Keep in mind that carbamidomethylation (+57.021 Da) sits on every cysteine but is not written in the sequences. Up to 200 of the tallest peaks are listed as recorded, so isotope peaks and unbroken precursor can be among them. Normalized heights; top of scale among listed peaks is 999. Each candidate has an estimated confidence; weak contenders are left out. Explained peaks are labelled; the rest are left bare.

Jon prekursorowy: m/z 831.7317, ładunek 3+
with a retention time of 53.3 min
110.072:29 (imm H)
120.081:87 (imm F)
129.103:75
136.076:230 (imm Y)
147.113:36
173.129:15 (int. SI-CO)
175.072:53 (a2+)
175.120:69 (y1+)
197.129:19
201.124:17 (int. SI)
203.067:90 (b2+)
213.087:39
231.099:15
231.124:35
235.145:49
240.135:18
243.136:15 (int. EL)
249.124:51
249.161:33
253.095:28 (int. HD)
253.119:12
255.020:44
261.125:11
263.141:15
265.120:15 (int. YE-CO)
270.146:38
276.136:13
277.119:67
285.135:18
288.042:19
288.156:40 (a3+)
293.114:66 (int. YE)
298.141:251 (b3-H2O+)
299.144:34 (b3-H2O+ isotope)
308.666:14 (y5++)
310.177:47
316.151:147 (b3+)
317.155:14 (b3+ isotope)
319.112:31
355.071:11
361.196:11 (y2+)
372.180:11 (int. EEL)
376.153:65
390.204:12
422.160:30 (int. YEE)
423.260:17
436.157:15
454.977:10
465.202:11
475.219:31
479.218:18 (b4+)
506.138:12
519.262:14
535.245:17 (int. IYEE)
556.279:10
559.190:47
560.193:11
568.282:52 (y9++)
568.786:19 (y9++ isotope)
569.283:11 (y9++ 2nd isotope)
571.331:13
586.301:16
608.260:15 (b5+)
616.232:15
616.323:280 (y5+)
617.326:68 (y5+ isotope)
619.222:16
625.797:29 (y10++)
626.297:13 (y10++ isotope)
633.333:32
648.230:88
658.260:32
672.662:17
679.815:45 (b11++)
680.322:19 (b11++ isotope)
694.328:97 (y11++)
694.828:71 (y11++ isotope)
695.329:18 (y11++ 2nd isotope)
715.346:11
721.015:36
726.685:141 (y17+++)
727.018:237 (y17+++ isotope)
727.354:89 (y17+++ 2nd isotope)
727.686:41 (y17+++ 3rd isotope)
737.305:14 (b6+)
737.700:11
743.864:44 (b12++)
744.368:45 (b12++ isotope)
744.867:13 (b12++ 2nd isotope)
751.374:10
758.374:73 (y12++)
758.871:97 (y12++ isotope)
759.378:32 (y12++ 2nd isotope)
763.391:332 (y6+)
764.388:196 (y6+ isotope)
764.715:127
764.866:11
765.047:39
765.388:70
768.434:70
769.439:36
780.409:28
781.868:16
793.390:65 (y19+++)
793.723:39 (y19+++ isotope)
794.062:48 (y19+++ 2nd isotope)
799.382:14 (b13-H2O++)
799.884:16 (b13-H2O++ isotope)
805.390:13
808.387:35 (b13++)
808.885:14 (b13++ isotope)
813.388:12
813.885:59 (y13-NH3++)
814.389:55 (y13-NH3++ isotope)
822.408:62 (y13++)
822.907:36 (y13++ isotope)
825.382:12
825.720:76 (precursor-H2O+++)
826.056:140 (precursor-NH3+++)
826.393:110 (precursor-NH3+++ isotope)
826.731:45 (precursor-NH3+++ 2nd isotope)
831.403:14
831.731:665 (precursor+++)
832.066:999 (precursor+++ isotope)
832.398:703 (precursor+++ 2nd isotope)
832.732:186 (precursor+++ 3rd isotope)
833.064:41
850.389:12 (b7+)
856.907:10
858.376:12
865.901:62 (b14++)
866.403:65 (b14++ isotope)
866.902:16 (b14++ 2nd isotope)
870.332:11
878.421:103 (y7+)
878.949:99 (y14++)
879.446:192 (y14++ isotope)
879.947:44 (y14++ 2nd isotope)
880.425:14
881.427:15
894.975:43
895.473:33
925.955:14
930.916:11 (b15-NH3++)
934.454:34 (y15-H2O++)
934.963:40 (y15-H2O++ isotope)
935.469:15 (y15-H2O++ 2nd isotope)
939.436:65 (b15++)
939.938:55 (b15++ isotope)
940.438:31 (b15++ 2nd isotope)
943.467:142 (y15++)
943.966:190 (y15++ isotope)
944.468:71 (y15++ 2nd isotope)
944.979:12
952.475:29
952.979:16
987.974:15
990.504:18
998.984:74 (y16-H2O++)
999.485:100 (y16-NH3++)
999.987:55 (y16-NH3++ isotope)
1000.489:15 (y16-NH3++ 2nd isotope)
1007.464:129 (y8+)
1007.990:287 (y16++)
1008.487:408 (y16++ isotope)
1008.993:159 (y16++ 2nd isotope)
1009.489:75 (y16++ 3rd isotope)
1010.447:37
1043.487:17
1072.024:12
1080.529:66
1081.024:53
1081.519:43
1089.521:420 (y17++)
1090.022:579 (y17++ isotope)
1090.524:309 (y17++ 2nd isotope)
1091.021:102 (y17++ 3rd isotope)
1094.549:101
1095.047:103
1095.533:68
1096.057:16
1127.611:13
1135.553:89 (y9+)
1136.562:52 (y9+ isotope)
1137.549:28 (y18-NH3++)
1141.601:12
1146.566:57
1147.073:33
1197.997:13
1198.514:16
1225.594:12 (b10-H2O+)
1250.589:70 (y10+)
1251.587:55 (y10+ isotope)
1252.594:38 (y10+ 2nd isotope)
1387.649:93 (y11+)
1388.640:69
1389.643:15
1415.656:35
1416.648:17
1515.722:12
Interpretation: DSIYEELQKHDKEDFPASWR (almost certain)
Mods: none
Chemical formula: C111H161N29O37
Explained intensity: 80%
Bond coverage: 17 of 19
Source protein: Bis(5'-adenosyl)-triphosphatase (FHIT, P49789)
Location: 111-130
Taxon: Homo sapiens

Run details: This sample is of Homo sapiens origin. The experiment used HCD for fragmentation.